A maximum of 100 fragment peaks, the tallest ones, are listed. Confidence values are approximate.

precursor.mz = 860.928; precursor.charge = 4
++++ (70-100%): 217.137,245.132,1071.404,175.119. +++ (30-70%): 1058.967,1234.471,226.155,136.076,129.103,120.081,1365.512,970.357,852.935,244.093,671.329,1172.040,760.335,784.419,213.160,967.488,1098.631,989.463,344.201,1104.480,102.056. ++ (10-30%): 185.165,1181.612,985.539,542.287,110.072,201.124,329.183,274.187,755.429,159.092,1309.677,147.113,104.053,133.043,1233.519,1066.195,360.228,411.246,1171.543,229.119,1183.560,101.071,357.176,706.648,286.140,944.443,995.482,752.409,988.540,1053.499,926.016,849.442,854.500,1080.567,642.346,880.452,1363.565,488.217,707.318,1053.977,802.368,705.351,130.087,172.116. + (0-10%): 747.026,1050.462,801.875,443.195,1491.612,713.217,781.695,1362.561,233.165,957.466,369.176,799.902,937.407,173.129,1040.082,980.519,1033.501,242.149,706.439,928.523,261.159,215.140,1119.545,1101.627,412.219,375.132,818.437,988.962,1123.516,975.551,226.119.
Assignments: Q immonium = 101.071; E immonium = 102.056; M immonium = 104.053; H immonium = 110.072; F immonium = 120.081; C(cam) immonium = 133.043; y1 = 175.119; a2 = 217.137; b2 = 245.132; y2 = 274.187; int(DLG) = 286.140; b3 = 344.201; int(QVE) = 357.176; y3 = 411.246; y4 = 542.287; y5 = 671.329; y6 = 784.419; b8 = 928.523; y7 = 944.443; b9 = 985.539; y17-17^2+ = 1050.462; y17^2+ = 1058.967; b10 = 1098.631; y8 = 1104.480; y19^2+ = 1171.543; y19^2+ isotope = 1172.040; y9 = 1233.519; y10 = 1362.561; y10 isotope = 1363.565; y11 = 1491.612
Top hit: MIVLDKDLGIPKPFGPQVEEEC(+57.02)C(+57.02)LEMHVR picked at isotope +1, probability 0.65; or MIVLDKDLGIPKPFGPQ(+0.98)VEEEC(+57.02)C(+57.02)LEMHVR, probability 0.25

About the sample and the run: The sample was prepared from Homo sapiens. Sample conditions: material: kidney tissue; method: LC-MS/MS, Q Exactive HF. Peptides were fragmented with HCD.